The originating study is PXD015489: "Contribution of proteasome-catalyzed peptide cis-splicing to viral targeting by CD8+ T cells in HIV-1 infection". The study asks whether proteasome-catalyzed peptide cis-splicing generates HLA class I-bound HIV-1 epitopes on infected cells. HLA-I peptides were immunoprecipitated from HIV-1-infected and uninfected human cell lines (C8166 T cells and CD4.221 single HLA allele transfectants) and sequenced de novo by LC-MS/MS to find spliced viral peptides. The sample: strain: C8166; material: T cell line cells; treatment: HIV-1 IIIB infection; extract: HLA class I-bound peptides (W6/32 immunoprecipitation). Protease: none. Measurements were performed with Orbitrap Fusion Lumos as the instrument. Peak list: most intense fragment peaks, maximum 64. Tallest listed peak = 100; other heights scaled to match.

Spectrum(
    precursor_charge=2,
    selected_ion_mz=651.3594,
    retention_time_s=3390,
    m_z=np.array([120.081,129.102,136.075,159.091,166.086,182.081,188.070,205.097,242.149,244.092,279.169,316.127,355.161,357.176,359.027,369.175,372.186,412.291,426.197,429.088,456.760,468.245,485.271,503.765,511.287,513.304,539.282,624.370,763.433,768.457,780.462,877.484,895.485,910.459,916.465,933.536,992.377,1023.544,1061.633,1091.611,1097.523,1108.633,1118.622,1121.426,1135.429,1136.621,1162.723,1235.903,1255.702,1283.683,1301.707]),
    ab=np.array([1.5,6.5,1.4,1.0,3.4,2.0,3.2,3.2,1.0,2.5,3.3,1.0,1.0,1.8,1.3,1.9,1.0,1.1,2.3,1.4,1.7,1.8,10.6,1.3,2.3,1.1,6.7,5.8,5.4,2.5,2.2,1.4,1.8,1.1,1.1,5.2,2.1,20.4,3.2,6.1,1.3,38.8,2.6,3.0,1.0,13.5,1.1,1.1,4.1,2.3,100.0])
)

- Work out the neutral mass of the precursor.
  Neutral mass = 2 × (m/z − 1.00728) = 1300.704 Da.

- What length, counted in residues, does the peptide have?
  Number of residues: 11.

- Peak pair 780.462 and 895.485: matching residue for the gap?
  Observed 115.023, residue mass 115.027, matched to aspartate (D).

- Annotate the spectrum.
  166.09 y1 +F
279.17 y2 +I
763.43 y6
933.54 y8 +GL
1061.63 y9 +K
369.18 b3 +[Gln->pyro-Glu]-QEK
426.20 b4 +G
539.28 b5 +L
780.46 b7 +IK
895.49 b8 +D
1023.54 b9 +Q
1136.62 b10 +I
503.77 b9-NH3²⁺
1118.62 b10-H2O
511.29 a5
1108.63 a10
1301.71 prec
357.18 int(DQI)
372.19 int(KDQ)
412.29 int(KGLI)
485.27 int(IKDQ)
120.08 Imm-F

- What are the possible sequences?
  1. [Gln->pyro-Glu]-QEKGLIKDQIF (0.99)

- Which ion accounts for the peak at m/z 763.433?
  Peak at m/z 763.433, assigned y6: the last 6 residues (IKDQIF), charge 1+.

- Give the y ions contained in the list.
  y1, y2, y6, y8 and y9.

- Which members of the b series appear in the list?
  b3, b4, b5, b7, b8, b9 and b10.

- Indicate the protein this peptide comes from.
  Rho GTPase-activating protein 15 (ARHGAP15, Q53QZ3), residues 269 to 279.